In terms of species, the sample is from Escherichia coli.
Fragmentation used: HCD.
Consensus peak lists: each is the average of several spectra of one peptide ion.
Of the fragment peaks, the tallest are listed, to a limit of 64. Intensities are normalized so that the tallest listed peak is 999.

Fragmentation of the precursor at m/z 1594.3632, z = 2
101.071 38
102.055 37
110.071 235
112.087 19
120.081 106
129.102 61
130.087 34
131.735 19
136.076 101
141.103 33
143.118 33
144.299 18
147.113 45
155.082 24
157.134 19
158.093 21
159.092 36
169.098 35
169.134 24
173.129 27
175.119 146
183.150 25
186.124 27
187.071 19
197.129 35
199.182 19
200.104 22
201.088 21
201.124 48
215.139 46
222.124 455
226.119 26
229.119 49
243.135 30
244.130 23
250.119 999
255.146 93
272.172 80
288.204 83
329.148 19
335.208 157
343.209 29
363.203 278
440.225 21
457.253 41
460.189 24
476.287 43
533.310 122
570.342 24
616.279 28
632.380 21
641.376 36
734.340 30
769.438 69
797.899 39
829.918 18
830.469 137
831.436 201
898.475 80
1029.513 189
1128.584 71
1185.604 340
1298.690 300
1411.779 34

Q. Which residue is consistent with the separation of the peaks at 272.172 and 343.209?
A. With a residue mass of 71.037, alanine (A) matches the gap of 71.037.

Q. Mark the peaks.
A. y1 at 175.119 | y2 at 272.172 | y3 at 343.209 | y4 at 457.253 | y5 at 570.342 | y6 at 641.376 | y7 at 769.438 | y8 at 898.475 | y9 at 1029.513 | y10 at 1128.584 | y11 at 1185.604 | y12 at 1298.690 | y13 at 1411.779 | b2 at 243.135 | y1-NH3 at 158.093 | y2-NH3 at 255.146 | y4-NH3 at 440.225 | a1 at 102.055 | a2 at 215.139 | internal-EQA at 329.148 | internal-MEQA at 460.189 | Q immonium at 101.071 | H immonium at 110.071 | R-NH3 immonium at 112.087

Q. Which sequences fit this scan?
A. EIM[+15.9949]QVALNQAKGARLHILGVMEQAINAPR
Match probability: 99%

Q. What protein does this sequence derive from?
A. Polyribonucleotide nucleotidyltransferase (pnp, P05055), residues 517 to 545.

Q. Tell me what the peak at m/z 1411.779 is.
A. m/z 1411.779 is identified as y13, representing the last 13 residues (ILGVMEQAINAPR), charge 1+.

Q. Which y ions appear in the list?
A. y1, y2, y3, y4, y5, y6, y7, y8, y9, y10, y11, y12 and y13.

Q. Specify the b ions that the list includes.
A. b2.